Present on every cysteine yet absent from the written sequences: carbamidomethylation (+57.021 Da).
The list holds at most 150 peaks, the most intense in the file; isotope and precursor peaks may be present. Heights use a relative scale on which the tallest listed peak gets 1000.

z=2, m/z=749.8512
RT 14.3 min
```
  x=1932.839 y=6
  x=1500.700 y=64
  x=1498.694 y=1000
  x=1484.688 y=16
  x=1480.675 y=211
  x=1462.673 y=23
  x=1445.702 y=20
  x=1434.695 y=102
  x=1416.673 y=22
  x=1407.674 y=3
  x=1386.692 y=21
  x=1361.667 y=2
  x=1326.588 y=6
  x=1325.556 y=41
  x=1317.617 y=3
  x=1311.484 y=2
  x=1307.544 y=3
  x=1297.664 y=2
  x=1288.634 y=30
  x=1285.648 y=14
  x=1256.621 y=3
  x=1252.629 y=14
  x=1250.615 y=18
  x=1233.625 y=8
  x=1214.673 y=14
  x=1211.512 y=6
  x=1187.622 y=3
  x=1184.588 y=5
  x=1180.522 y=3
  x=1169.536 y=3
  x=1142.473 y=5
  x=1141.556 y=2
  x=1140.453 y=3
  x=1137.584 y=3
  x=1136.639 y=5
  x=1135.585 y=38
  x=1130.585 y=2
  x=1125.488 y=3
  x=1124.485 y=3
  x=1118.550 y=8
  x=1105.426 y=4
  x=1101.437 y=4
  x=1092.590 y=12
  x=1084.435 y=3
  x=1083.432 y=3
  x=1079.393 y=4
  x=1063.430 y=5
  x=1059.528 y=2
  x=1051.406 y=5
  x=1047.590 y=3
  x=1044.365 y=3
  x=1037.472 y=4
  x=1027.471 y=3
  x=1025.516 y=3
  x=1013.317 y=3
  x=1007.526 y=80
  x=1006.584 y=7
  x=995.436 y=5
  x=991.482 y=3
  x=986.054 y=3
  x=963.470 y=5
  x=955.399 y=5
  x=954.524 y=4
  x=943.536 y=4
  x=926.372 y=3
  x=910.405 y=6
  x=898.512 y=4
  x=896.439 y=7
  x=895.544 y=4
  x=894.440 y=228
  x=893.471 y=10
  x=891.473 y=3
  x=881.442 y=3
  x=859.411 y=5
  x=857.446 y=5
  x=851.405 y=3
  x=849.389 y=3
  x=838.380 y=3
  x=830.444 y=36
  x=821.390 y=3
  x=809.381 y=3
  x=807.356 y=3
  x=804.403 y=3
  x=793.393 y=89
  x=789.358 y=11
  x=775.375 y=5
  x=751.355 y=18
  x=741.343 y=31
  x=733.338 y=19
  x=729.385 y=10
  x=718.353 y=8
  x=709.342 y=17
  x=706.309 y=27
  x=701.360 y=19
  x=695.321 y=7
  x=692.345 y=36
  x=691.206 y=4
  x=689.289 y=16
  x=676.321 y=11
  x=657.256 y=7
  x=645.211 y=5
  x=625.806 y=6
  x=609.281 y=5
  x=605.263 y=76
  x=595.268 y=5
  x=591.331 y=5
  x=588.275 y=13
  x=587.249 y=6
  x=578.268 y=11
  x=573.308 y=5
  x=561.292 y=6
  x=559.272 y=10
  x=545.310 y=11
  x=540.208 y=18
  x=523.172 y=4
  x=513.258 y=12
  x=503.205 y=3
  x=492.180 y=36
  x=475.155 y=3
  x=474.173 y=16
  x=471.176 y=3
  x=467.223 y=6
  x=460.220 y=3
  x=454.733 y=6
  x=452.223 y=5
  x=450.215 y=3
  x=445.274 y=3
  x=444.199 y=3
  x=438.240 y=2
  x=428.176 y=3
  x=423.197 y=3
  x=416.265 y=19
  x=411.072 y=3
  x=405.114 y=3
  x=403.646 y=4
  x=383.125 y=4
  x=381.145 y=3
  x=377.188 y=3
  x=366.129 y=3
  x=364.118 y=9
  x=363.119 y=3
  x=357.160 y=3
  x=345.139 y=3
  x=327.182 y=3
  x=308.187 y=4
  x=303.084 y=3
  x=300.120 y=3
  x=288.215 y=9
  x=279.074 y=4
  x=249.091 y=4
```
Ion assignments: b2 = 249.091; b3-CH4SO = 300.120; b3 = 364.118; y4 = 416.265; b4-H2O = 474.173; b4-NH3 = 475.155; b4 = 492.180; y5 = 545.310; b5-H2O = 587.249; b5 = 605.263; y11++ = 625.806; b6-NH3 = 689.289; y6 = 692.345; b6 = 706.309; p-NH3++ = 741.343; y7-H2O = 775.375; b7-H2O = 789.358; y7 = 793.393; b7 = 807.356; y8-CH4SO = 830.444; y8 = 894.440; y9 = 1007.526; b9 = 1083.432; b9 isotope = 1084.435; y10-NH3 = 1118.550; y10 = 1135.585; b10 = 1140.453; y11 = 1250.615; p = 1498.694
Putative IDs: {"M[+15.9949]TDQITTM[+15.9949]EGAIR": "high"}
Calculated monoisotopic mass: 1497.6803 Da | Precursor error: +5.0 ppm | Matched intensity: 61% | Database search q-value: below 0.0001 | Protein: Uncharacterized protein (L914_05312, W2JF38) | Residues: 1-13 | Organism: Phytophthora nicotianae | Precursor neutral mass: 1497.688 Da | Residues whose order the peaks leave open: M1-T2, A11-R13

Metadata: The sample analysed here came from Phytophthora nicotianae. Sample conditions: material: zoospore flagella membrane fraction; time: zoospore stage; medium: V8 liquid medium, then 2% water agar for 7 days, zoospores released in water; extract: membrane-enriched (Mem-PER), SDS-PAGE gel band in-gel tryptic digest. Digestion: trypsin. Recorded on timsTOF Pro.